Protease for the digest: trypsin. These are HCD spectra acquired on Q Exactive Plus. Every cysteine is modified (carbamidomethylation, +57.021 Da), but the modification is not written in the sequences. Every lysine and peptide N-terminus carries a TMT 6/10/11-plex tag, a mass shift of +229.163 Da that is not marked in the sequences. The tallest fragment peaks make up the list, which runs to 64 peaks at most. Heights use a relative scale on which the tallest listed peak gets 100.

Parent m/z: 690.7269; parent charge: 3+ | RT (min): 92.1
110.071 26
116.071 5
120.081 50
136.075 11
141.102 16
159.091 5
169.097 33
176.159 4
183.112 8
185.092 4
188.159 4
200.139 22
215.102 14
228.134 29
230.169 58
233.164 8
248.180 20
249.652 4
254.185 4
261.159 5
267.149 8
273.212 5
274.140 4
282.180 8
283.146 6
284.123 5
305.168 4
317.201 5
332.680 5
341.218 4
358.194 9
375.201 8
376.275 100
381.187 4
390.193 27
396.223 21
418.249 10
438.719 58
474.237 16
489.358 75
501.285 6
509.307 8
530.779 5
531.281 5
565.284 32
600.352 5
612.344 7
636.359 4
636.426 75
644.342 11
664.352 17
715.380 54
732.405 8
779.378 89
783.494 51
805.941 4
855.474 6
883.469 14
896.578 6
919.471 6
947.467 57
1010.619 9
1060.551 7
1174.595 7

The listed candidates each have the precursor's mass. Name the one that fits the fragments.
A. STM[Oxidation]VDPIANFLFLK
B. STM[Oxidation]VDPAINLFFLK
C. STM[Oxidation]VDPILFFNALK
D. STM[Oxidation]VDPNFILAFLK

Candidate B: STM[Oxidation]VDPAINLFFLK. Count of matched b and y ions: 12 for A, 14 for B, 7 for C and 8 for D.

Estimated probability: 0.99
Fragment assignments: 376.275 y1 +K; 489.358 y2 +L; 636.426 y3 +F; 783.494 y4 +F; 896.578 y5 +L; 1010.619 y6 +N; 317.201 b1 +S; 418.249 b2 +T; 565.284 b3 +M[Oxidation]; 664.352 b4 +V; 779.378 b5 +D; 947.467 b7 +PA; 1060.551 b8 +I; 1174.595 b9 +N; 501.285 b3-CH4SO; 600.352 b4-CH4SO; 715.380 b5-CH4SO; 883.469 b7-CH4SO; 636.359 a4; 919.471 a7; 141.102 internal-PA-CO; 169.097 internal-PA; 200.139 internal-IN-CO; 215.102 internal-VD; 228.134 internal-IN; 233.164 internal-LF-CO; 261.159 internal-LF; 282.180 internal-PAI; 284.123 internal-DPA; 341.218 internal-INL; 375.201 internal-NLF; 396.223 internal-PAIN; 509.307 internal-PAINL; 120.081 immonium F; 230.169 cleaved tag